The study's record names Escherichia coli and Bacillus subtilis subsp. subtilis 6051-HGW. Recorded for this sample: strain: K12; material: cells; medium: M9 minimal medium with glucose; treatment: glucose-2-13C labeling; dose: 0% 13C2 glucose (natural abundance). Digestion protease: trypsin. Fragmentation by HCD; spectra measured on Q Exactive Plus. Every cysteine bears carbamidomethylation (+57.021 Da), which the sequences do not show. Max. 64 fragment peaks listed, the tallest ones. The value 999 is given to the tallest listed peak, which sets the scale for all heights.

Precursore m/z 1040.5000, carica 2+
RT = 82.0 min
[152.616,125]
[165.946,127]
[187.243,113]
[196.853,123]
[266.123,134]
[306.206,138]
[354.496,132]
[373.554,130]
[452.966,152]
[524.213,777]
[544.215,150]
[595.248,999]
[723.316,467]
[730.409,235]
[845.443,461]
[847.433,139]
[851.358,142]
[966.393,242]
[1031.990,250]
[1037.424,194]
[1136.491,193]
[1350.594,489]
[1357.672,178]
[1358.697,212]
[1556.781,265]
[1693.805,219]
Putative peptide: (+42.01)-SEQHAQGADAVVDLNNELK
Match confidence: 99%
Molecular formula: C86H138N26O34
Monoisotopic mass: 2078.9869 Da
Precursor error: -0.7 ppm
Cleavages seen: 10 of 18
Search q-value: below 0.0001
Protein match: Lysine--tRNA ligase (lysS, Q8XD57)
Organism: Escherichia coli
Precursor neutral mass: 2078.985 Da
Fragment assignments:
int(QH): 266.123
b(4): 524.213
b(5): 595.248
b(6): 723.316
y(6): 730.409
y(7): 845.443
y(16)^2+: 847.433
b(8): 851.358
b(9): 966.393
precursor-17^2+: 1031.990
b(10): 1037.424
b(11): 1136.491
b(13): 1350.594
y(13): 1357.672
y(15): 1556.781